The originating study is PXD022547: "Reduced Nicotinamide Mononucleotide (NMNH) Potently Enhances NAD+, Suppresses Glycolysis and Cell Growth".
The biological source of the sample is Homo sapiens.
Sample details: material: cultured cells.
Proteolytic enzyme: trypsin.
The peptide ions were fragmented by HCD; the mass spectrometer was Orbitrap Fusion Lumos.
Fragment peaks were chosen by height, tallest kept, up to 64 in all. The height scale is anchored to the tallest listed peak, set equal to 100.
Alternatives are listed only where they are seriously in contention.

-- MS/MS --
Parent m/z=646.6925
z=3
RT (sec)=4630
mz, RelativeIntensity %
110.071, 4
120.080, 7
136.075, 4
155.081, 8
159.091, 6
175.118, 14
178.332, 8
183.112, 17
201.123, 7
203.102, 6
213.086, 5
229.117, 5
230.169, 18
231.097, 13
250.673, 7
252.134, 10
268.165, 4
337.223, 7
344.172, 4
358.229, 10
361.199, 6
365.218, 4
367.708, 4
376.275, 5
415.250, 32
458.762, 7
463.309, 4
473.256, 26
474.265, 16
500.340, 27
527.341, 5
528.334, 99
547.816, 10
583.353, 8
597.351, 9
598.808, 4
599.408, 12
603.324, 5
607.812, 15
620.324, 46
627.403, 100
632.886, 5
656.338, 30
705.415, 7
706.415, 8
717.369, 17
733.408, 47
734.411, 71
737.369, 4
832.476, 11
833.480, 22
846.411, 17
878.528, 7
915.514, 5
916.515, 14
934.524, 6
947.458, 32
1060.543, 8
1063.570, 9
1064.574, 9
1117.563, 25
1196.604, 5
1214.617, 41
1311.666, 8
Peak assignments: internal PG 155.081; W immonium 159.091; y1 175.118; internal TE-CO 203.102; internal TE-H2O 213.086; intact tag 230.169; internal TE 231.097; internal PPG 252.134; internal PGL 268.165; y2-NH3 344.172; b1 358.229; y2 361.199; internal PPGL 365.218; b2 415.250; a3 500.340; b3 528.334; y10-H2O++ 598.808; a4 599.408; y4 603.324; y10++ 607.812; b4 627.403; y11++ 656.338; y5 717.369; y6 846.411; b7 878.528; y7 947.458; y8 1060.543; y9 1117.563; y10-H2O 1196.604; y10 1214.617; y11 1311.666
Peptide: [+229.1629]-QGIVPPGLTENELWR, 99%
Molecular formula: C85[13C]4H141N22[15N]O25; Theoretical neutral mass: 1937.0574 Da; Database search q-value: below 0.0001; From protein: Sideroflexin-1 (SFXN1, Q9H9B4); Taxon: Homo sapiens; Observed mass: 1937.056 Da; Order taken from the database: E12-L13